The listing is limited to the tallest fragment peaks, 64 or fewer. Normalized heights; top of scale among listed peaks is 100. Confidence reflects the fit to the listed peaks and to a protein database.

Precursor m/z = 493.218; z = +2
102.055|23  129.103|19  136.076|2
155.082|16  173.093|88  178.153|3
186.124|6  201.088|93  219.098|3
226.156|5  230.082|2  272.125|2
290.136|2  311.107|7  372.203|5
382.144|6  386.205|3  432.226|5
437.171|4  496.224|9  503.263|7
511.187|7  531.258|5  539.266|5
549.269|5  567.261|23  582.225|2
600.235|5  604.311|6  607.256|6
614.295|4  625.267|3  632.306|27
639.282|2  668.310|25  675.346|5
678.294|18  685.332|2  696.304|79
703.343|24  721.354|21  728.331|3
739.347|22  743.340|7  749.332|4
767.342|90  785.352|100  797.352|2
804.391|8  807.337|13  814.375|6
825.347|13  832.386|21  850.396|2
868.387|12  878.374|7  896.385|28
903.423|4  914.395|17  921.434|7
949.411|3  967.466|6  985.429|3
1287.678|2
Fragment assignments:
219.098  y2 +EA
290.136  y3 +A
437.171  y4 +M[+15.9949]
600.235  y5 +Y
728.331  y6 +K
785.352  y7 +G
914.395  y8 +E
201.088  b2 +AE
386.205  b4 +GK
549.269  b5 +Y
696.304  b6 +M[+15.9949]
767.342  b7 +A
896.385  b8 +E
272.125  y3-H2O
582.225  y5-H2O
721.354  y7-CH4SO
850.396  y8-CH4SO
531.258  b5-H2O
632.306  b6-CH4SO
678.294  b6-H2O
703.343  b7-CH4SO
749.332  b7-H2O
832.386  b8-CH4SO
878.374  b8-H2O
173.093  a2
668.310  a6
739.347  a7
868.387  a8
985.429  precursor
186.124  GK internal
311.107  YM[+15.9949] internal
382.144  YM[+15.9949]A internal
496.224  GKYM[+15.9949] internal
511.187  YM[+15.9949]AE internal
102.055  immonium E
136.076  immonium Y
Match: AEGKYM[+15.9949]AEA, probability 0.99
PTMs: oxidation on M6
Monoisotopic mass: 984.4222 Da
Matched intensity: 80%
Bond coverage: 8 of 8
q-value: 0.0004
Protein match: Mitochondrial import receptor subunit TOM70 (TOMM70, O94826)
Residues: 323-331
Taxon: Homo sapiens
Precursor neutral mass: 984.421 Da
Residues the ladder does not order: none

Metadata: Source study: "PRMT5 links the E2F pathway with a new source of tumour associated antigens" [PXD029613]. Species: Homo sapiens. Immunopeptidomics of HLA class I peptides from HCT116 colon cancer cells treated with the PRMT5 inhibitor T1-44 or DMSO vehicle. The aim is to find retained-intron-derived peptides presented on MHC class I after PRMT5 inhibition. HLA class I complexes immunoprecipitated with W6/32 antibody, eluted with acetic acid, peptides separated on ProSwift RP-1S into two pooled fractions (even/odd), label-free, Orbitrap Fusion Lumos. Recorded for this sample: strain: HCT116; material: colon cancer cells. There was no protease digestion in this experiment. Instrument: Orbitrap Fusion Lumos.